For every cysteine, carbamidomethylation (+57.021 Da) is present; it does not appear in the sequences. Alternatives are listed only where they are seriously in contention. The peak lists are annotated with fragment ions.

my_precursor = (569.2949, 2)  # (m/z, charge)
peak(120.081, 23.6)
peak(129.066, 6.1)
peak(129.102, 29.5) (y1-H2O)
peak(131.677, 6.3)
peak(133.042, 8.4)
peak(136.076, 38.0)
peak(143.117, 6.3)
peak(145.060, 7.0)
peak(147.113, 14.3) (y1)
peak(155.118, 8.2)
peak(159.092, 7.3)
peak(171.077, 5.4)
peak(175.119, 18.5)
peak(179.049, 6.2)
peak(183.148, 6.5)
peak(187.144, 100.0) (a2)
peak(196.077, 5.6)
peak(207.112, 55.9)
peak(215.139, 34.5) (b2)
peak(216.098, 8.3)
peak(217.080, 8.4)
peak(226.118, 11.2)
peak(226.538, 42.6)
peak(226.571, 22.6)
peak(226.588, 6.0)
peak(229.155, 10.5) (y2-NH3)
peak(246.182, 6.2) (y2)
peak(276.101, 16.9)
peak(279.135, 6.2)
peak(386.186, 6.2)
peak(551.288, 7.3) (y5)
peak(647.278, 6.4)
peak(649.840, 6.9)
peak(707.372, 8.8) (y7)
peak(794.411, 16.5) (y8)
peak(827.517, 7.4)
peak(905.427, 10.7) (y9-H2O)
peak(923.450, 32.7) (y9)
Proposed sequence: TLESGVSSMVK
Reliability: 99%
Chemical formula: C47H84N12O18S | Mass error: +0.5 ppm | Matched intensity: 43% | Bonds covered: 6 of 10 | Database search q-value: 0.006 | Protein: DegV family protein (CBS1_01565, A0ABX5QQB1) | Taxon: Fervidobacterium changbaicum | Neutral mass: 1136.575 Da | Residues whose order the peaks leave open: T1-L2, G5-V6, S7-M9

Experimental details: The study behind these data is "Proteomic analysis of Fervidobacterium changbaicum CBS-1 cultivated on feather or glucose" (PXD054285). Sampled organism(s): Fervidobacterium changbaicum. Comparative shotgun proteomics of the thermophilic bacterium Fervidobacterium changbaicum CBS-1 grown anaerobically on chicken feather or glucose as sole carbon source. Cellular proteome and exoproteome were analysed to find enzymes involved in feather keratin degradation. Sample details: strain: CBS-1; genome: CP026721. The protease here was trypsin. The mass spectrometer used for acquisition was Orbitrap Exploris 480.